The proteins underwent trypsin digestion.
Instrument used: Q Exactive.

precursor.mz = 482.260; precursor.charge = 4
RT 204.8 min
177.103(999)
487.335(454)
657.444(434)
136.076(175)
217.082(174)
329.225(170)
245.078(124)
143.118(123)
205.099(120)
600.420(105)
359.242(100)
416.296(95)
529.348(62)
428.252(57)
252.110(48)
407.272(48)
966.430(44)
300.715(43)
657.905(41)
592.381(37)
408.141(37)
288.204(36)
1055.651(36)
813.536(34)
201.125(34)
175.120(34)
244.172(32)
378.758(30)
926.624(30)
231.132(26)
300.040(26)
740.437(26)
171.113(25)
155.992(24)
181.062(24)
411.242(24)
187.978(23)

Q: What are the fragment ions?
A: 416.30 y3 +LRK, 487.34 y4 +A, 244.17 y4^2+, 600.42 y5 +I, 300.72 y5^2+, 657.44 y6 +G, 329.23 y6^2+, 378.76 y7^2+ +V, 813.54 y8 +G, 407.27 y8^2+, 926.62 y9 +L, 1055.65 y10 +E, 592.38 y11^2+ +K, 657.91 y12^2+ +M, 205.10 b2 +GF, 177.10 a2, 143.12 internal LG-CO, 171.11 internal LG, 217.08 internal DE-CO, 245.08 internal DE, 408.14 internal DEY, 428.25 internal KELG, 136.08 Imm-Y

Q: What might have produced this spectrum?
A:
1) GFDEYMKELGVGIALRK 99%

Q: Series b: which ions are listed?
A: b2.

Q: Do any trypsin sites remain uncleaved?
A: 2, C-terminal to K7 and R16.

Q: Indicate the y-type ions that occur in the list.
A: y3, y4, y5, y6, y7, y8, y9, y10, y11 and y12.

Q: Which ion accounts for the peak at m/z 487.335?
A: m/z 487.335: y4, the last 4 residues (ALRK), charge 1+.